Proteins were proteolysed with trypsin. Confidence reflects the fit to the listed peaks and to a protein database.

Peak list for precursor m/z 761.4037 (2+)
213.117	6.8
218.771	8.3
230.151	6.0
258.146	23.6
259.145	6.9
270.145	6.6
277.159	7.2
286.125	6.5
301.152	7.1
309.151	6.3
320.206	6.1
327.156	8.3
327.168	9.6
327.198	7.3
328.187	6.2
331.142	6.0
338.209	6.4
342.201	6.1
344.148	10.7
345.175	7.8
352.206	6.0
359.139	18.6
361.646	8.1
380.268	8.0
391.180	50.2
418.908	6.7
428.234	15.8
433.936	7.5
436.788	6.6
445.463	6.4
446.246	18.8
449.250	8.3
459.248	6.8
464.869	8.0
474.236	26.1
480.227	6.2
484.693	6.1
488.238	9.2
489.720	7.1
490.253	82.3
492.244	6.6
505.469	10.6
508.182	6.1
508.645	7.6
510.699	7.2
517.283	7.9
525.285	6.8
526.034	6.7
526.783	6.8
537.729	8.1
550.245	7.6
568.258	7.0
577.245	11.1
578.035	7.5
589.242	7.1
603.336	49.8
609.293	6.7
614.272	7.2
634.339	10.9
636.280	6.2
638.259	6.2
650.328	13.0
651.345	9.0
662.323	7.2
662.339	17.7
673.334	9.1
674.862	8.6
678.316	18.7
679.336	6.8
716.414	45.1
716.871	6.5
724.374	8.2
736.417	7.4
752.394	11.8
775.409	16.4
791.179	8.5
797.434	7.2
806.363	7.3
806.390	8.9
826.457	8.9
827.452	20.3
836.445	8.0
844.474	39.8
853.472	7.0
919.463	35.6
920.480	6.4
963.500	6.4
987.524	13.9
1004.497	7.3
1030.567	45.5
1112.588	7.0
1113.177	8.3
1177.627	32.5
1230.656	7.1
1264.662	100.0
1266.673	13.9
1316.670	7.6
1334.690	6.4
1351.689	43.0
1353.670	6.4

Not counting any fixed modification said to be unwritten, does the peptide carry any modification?
Yes. What should be reported: carbamidomethylation on the N-terminus.

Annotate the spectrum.
230.151 (a2) | 258.146 (b2) | 327.168 (b3-H2O) | 328.187 (IVD internal) | 344.148 (VDE internal) | 345.175 (b3) | 391.180 (y3) | 474.236 (b4-H2O) | 490.253 (y4) | 492.244 (b4) | 603.336 (y5) | 650.328 (a5) | 678.316 (b5) | 716.414 (y6) | 752.394 (parent-H2O++) | 806.390 (b6) | 826.457 (y7-H2O) | 827.452 (y7-NH3) | 844.474 (y7) | 919.463 (b7) | 1030.567 (y8) | 1177.627 (y9) | 1264.662 (y10) | 1351.689 (y11)

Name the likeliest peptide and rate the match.
[Carbamidomethyl]-LSSFWQLIVDEK 0.85; something else 0.15

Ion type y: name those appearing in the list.
y3, y4, y5, y6, y7, y8, y9, y10 and y11.

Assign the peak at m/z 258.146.
You are looking at b2 at m/z 258.146, which corresponds to the first 2 residues (LS), charge 1+.

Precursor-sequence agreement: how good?
Error +3.5 ppm vs. calculated m/z 761.4010.